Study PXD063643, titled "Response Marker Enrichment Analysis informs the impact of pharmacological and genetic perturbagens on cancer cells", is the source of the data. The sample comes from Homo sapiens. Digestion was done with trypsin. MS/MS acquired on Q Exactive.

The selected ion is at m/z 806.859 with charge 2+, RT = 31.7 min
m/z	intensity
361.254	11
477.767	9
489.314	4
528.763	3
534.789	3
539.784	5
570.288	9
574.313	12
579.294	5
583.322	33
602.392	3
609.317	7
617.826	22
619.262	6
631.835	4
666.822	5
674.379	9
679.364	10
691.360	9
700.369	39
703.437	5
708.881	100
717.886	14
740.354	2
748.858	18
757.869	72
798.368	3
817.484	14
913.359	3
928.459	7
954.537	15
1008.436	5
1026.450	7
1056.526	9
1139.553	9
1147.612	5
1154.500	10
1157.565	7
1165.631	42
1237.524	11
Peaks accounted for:
y8^2	477.767
y9^2	534.789
y10-H2O^2	574.313
y10^2	583.322
y5	602.392
y11-H3PO4^2	617.826
y11^2	666.822
y12-H3PO4^2	674.379
y6	703.437
precursor-H3PO4^2	757.869
y7	817.484
b8-H3PO4	913.359
y8	954.537
b9-H3PO4	1026.450
y10-H2O	1147.612
b10-H3PO4	1154.500
y10	1165.631
Rank 1: S(ph)LS(ph)PNHNTLQTLK
Estimated probability: 0.99
Other contenders: none
Molecular formula: C62H107N19O27P2; Matched intensity: 48%; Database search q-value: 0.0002